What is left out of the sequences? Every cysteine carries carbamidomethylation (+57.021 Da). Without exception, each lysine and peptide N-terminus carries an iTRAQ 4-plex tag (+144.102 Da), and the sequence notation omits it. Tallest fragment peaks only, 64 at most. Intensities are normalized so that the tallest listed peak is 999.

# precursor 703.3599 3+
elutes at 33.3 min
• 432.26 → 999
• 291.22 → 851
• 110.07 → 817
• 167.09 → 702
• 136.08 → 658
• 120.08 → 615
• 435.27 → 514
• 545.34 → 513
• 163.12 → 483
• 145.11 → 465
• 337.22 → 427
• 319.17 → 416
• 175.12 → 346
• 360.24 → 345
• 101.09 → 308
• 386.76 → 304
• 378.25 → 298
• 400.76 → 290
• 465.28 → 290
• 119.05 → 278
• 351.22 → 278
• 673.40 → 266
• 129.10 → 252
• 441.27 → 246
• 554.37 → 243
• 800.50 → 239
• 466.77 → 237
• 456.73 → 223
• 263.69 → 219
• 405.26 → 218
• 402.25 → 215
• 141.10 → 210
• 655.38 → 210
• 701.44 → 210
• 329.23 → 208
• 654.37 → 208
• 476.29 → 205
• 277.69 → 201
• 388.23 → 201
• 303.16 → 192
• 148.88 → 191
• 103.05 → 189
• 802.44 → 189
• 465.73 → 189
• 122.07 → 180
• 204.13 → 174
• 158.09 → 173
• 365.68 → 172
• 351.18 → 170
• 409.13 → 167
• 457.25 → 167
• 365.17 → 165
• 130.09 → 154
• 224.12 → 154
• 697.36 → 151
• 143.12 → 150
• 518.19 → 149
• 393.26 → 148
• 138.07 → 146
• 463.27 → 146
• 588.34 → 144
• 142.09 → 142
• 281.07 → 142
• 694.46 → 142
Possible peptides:
1) KHFVCEGCEQLLSGR (very high)
Calculated mass: 2107.0546 Da; Precursor error: +1.5 ppm; Intensity explained: 36%; Cleavages seen: 9 of 14; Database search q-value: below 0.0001; Source protein: LIM and cysteine-rich domains protein 1 (LMCD1, Q9NZU5); Species: Homo sapiens; Neutral mass: 2107.058 Da; Stretches of unproven order: K1-H2, C5-C8, S13-G14
Annotation: 175.12 [y1], 319.17 [y3], 432.26 [y4], 545.34 [y5], 673.40 [y6], 802.44 [y7], 554.37 [b2], 277.69 [b2^2], 701.44 [b3], 351.22 [b3^2], 800.50 [b4], 400.76 [b4^2], 158.09 [y1-NH3], 655.38 [y6-H2O], 697.36 [precursor-H2O^3], 110.07 [immonium H], 120.08 [immonium F], 145.11 [cleaved tag]

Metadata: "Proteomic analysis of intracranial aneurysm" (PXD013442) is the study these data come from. Sample organism: Homo sapiens. The study examines the proteomic basis of intracranial aneurysm formation, rupture and subsequent cerebral vasospasm. Pooled brain vessel tissue and serum from three patient subgroups with intracranial aneurysm and a control group without cerebrovascular disorder were compared by iTRAQ labelling, with each run holding all four groups. The protein sample was treated with trypsin for digestion. Note that the data were acquired on LTQ Orbitrap with HCD fragmentation.